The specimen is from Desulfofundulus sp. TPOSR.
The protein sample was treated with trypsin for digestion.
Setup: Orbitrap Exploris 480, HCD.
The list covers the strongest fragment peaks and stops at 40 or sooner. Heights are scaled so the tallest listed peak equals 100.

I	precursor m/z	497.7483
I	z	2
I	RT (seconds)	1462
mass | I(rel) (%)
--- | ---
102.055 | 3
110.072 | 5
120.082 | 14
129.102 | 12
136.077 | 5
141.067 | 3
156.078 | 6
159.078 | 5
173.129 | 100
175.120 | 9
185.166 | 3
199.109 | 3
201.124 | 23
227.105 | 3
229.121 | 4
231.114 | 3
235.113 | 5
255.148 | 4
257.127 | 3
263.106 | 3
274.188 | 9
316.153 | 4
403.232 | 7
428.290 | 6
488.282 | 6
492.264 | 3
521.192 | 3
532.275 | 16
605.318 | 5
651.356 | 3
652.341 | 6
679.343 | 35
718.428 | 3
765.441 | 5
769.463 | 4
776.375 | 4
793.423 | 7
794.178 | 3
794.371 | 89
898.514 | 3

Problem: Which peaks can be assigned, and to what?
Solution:
y1 175.120
y2 274.188
y3 403.232
y4 532.275
y5 679.343
y6 794.371
b2 201.124
b3 316.153
a2 173.129
internal LD 229.121
internal DF 263.106
internal DFEE 521.192
immonium E 102.055
immonium F 120.082

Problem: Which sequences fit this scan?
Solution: {"SLDFEEVR": 0.99}

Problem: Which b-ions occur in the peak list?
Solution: b2 and b3.